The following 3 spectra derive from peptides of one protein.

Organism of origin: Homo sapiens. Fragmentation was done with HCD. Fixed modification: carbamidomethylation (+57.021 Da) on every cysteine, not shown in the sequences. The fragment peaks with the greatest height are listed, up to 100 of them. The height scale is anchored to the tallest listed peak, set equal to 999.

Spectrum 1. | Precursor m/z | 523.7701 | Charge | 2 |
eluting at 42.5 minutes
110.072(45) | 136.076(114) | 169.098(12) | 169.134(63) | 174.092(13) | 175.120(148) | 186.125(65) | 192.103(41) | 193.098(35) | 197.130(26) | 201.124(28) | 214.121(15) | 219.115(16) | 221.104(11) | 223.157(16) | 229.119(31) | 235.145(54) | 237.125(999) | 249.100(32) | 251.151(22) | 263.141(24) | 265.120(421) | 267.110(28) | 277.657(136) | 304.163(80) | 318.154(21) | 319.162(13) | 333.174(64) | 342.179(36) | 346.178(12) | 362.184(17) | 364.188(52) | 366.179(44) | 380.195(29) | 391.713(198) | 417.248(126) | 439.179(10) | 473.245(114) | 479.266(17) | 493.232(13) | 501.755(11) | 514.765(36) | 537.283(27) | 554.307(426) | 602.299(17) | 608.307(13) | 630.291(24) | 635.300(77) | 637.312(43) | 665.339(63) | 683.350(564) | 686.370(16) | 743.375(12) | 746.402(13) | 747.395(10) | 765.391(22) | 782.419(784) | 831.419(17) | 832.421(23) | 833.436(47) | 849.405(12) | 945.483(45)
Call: TYVEHIER
Confidence: 99%
Alternatives: none
Assignments: 175.12 y1, 304.16 y2, 417.25 y3, 554.31 y4, 277.66 y4^2+, 683.35 y5, 342.18 y5^2+, 782.42 y6, 391.71 y6^2+, 945.48 y7, 473.25 y7^2+, 265.12 b2, 364.19 b3, 493.23 b4, 630.29 b5, 743.38 b6, 537.28 y4-NH3, 665.34 y5-H2O, 333.17 y5-H2O^2+, 765.39 y6-NH3, 346.18 b3-H2O, 237.13 a2, 602.30 a5, 514.77 precursor-H2O^2+, 201.12 VE-CO internal, 223.16 HI-CO internal, 229.12 VE internal, 235.15 YV-CO internal, 249.10 EH-H2O internal, 251.15 HI internal, 263.14 YV internal, 267.11 EH internal, 362.18 EHI-H2O internal, 366.18 VEH internal, 380.20 EHI internal, 479.27 VEHI internal, 110.07 imm(H), 136.08 imm(Y)

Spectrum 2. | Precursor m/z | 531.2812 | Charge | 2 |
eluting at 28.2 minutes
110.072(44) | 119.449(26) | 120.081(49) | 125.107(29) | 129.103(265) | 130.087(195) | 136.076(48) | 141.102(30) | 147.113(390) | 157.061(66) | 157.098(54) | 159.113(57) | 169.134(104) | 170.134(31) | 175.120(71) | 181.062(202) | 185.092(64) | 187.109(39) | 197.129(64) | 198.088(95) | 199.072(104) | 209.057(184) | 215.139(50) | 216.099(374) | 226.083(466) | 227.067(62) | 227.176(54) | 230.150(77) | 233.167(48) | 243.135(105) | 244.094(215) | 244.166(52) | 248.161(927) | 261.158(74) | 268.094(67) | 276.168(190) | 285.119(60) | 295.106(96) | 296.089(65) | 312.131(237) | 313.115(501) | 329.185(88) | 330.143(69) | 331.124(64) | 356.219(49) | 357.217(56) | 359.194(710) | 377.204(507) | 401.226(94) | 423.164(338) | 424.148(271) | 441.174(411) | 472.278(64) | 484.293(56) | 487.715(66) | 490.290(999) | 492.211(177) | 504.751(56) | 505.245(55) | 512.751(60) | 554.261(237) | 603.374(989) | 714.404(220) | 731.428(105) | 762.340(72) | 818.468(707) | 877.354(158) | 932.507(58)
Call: ENSQLLETK
Confidence: 99%
Alternatives: none
Assignments: 147.11 y1, 248.16 y2, 377.20 y3, 490.29 y4, 603.37 y5, 731.43 y6, 818.47 y7, 932.51 y8, 244.09 b2, 331.12 b3, 129.10 y1-H2O, 130.09 y1-NH3, 230.15 y2-H2O, 359.19 y3-H2O, 472.28 y4-H2O, 714.40 y6-NH3, 357.22 y6-H2O^2+, 401.23 y7-NH3^2+, 226.08 b2-H2O, 227.07 b2-NH3, 313.12 b3-H2O, 441.17 b4-H2O, 554.26 b5-H2O, 216.10 a2, 215.14 LE-CO internal, 227.18 LL internal, 243.14 LE internal, 312.13 NSQ-H2O internal, 329.19 SQL internal, 330.14 NSQ internal, 356.22 LLE internal

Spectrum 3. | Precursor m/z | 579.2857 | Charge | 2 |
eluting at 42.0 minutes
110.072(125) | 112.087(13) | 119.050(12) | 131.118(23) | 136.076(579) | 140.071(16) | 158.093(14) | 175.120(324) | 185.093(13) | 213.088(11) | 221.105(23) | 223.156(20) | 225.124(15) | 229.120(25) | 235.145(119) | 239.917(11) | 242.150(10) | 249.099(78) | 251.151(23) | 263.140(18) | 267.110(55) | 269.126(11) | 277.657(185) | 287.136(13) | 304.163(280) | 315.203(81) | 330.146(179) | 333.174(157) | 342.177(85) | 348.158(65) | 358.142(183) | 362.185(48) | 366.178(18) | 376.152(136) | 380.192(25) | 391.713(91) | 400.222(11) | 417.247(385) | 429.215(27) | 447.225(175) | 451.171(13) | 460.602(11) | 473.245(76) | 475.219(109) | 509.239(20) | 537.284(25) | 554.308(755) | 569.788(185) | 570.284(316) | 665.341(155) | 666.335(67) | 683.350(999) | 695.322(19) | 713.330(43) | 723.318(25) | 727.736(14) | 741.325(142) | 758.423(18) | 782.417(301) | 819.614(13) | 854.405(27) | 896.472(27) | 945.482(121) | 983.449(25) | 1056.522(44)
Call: [Gln->pyro-Glu]-QTYVEHIER
Confidence: 99%
Alternatives: none
Assignments: 175.12 y1, 304.16 y2, 417.25 y3, 554.31 y4, 277.66 y4^2+, 683.35 y5, 342.18 y5^2+, 782.42 y6, 391.71 y6^2+, 945.48 y7, 473.25 y7^2+, 213.09 b2, 376.15 b3, 475.22 b4, 741.33 b6, 854.41 b7, 983.45 b8, 158.09 y1-NH3, 287.14 y2-NH3, 400.22 y3-NH3, 537.28 y4-NH3, 665.34 y5-H2O, 333.17 y5-H2O^2+, 358.14 b3-H2O, 723.32 b6-H2O, 185.09 a2, 348.16 a3, 447.23 a4, 713.33 a6, 570.28 precursor-H2O^2+, 223.16 HI-CO internal, 229.12 VE internal, 235.15 YV-CO internal, 249.10 EH-H2O internal, 251.15 HI internal, 263.14 YV internal, 267.11 EH internal, 362.19 EHI-H2O internal, 366.18 VEH internal, 380.19 EHI internal, 509.24 EHIE internal, 110.07 imm(H), 112.09 imm(R-NH3), 136.08 imm(Y)

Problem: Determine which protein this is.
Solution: C-Jun-amino-terminal kinase-interacting protein 3 (MAPK8IP3, Q9UPT6).

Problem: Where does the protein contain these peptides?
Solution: QTYVEHIER (173-181), TYVEHIER (174-181), ENSQLLETK (426-434).

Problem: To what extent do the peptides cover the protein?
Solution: 18 of 1336 residues, which is 1%.